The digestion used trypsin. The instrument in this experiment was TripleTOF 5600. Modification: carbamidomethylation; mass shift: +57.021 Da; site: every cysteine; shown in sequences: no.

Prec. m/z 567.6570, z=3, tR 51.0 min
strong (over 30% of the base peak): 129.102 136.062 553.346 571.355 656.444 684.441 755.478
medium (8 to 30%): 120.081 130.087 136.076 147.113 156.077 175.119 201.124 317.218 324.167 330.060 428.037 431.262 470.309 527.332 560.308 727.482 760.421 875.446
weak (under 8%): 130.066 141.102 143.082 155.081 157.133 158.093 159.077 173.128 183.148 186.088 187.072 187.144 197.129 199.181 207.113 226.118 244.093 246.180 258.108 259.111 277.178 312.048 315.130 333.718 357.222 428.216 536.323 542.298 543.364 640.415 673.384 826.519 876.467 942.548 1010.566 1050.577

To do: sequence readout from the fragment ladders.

Precursor m/z 567.6570, charge 3+, neutral mass 1699.949 Da.

y ions, from the C-terminus, starting at water plus a proton (19.018):
y1 147.113: +128.095 = K
y2 246.180: +99.067 = V
y3 317.218: +71.038 = A
y4 431.262: +114.044 = N
y5 560.308: +129.046 = E
y6 673.384: +113.076 = L/I
y7 760.421: +87.037 = S
y8 875.446: +115.025 = D
From the last y ion to the intact peptide (MH+): 825.51 = a gap (residues unknown)

From the N-terminus, the b series, with one proton (1.007) as its origin:
b? 357.222: +356.215 = a gap (residues unknown)
b? 470.309: +113.087 = L/I
b? 571.355: +101.046 = T
b? 684.441: +113.086 = L/I
b? 755.478: +71.037 = A
b? 826.519: +71.041 = A

Combined: {356.215}LTLAADSLENAVK. These steps give only the mass of each gap. I and L are not distinguished.

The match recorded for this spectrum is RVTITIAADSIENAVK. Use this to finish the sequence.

RVT weighs 356.217, for the gap of 356.215.
The peptide's calculated mass is 1699.947 Da.

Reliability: confident
What each peak is: 571.355 [b5] | 684.441 [b6] | 553.346 [b5-H2O] | 656.444 [a6] | 755.478 [b7] | 129.102 [y1-H2O] | 120.081 [b2-NH3(2+)] | 560.308 [y5] | 875.446 [y8] | 147.113 [y1] | 431.262 [y4] | 727.482 [a7] | 201.124 [internal-VT] | 760.421 [y7] | 470.309 [b4] | 317.218 [y3] | 130.087 [y1-NH3] | 673.384 [y6] | 542.298 [y5-H2O] | 173.128 [internal-VT-CO] | 246.180 [y2] | 1010.566 [b10-H2O] | 333.718 [b6-H2O(2+)] | 244.093 [internal-EN] | 543.364 [a5] | 315.130 [internal-ENA] | 826.519 [b8] | 159.077 [internal-AD-CO] | 357.222 [b3] | 143.082 [internal-AA] | 428.216 [internal-IENA] | 277.178 [b5-H2O(2+)] | 186.088 [internal-NA] | 258.108 [internal-AAD] | 158.093 [internal-NA-CO] | 187.072 [internal-AD]